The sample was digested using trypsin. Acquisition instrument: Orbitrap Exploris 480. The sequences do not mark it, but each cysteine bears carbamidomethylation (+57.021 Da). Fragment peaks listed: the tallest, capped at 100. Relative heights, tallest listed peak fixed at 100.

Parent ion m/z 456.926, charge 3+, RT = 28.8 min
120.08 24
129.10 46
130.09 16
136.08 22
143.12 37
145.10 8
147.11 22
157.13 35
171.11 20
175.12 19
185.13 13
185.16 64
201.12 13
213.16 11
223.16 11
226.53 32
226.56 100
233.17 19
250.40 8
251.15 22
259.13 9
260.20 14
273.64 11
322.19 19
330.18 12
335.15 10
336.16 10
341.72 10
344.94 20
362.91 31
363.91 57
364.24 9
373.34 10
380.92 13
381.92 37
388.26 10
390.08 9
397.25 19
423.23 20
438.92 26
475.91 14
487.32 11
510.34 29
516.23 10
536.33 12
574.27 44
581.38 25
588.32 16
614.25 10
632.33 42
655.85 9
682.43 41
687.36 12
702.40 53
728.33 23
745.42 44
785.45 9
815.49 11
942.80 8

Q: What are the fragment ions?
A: 147.11 y1 +K, 260.20 y2 +I, 397.25 y3 +H, 510.34 y4 +L, 581.38 y5 +A, 682.43 y6 +T, 341.72 y6 2+, 259.13 b4 2+, 574.27 b5 +G, 687.36 b6 +I, 129.10 y1-H2O, 130.09 y1-NH3

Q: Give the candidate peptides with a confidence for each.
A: CKEVGITALHIK (99%)